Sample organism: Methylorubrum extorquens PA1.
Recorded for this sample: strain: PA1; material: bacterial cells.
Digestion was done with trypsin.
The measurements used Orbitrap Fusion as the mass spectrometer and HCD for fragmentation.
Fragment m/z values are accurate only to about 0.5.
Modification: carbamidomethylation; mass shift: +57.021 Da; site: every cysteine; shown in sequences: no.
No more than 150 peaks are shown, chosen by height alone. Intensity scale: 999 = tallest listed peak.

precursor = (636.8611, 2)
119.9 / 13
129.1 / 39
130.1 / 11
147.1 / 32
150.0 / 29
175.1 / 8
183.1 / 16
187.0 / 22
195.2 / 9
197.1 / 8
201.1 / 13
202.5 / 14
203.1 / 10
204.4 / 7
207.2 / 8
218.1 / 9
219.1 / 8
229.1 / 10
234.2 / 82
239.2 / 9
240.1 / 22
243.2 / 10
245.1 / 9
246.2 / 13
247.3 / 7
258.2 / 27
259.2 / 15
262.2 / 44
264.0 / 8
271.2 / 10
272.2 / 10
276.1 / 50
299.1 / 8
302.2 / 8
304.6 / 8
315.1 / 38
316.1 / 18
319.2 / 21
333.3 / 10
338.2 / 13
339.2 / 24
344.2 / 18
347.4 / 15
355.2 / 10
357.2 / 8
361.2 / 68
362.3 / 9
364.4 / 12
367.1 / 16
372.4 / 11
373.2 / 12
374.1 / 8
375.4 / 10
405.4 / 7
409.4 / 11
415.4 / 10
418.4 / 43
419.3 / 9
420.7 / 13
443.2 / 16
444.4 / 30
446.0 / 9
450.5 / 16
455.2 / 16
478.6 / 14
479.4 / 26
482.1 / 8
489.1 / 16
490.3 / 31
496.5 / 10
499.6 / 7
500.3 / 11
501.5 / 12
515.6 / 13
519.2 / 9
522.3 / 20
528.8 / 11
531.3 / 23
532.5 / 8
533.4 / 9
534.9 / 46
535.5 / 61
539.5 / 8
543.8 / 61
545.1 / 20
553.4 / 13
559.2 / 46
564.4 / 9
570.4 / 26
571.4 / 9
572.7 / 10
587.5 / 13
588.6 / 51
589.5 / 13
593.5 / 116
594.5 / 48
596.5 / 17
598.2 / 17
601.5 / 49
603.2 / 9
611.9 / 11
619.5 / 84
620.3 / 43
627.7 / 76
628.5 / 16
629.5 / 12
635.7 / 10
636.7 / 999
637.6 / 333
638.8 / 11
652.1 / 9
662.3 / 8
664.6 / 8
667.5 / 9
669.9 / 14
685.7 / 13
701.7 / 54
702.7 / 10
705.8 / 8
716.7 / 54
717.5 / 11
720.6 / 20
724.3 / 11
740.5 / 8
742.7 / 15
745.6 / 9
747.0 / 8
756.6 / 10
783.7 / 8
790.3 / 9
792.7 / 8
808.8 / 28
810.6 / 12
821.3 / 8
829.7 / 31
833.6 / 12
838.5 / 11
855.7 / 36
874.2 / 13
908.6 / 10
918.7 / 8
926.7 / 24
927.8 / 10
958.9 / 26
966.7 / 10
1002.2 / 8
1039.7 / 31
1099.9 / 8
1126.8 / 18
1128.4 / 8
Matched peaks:
m/z 129.1: y1-H2O
m/z 147.1: y1
m/z 187.0: b2
m/z 234.2: y2
m/z 315.1: b3
m/z 347.4: y3
m/z 418.4: y4
m/z 419.3: y4+i
m/z 444.4: b4
m/z 531.3: y5
m/z 532.5: y5+i
m/z 543.8: y10²⁺
m/z 588.6: y6
m/z 589.5: y6+i
m/z 601.5: y11²⁺
m/z 627.7: prec-H2O²⁺
m/z 667.5: b6-H2O
m/z 701.7: y7
m/z 702.7: y7+i
m/z 829.7: y8
m/z 838.5: b8-NH3
m/z 855.7: b8
m/z 908.6: b9-H2O
m/z 926.7: b9
m/z 927.8: b9+i
m/z 958.9: y9
m/z 1039.7: b10
m/z 1126.8: b11
Proposed peptides:
1) ADQEKLGIALSK, probability 99%
Modified residues: none
Formula: C55H97N15O19
Theoretical neutral mass: 1271.7085 Da
Explained intensity: 21%
Neutral mass: 1271.708 Da
Order not fixed by the main ion series: none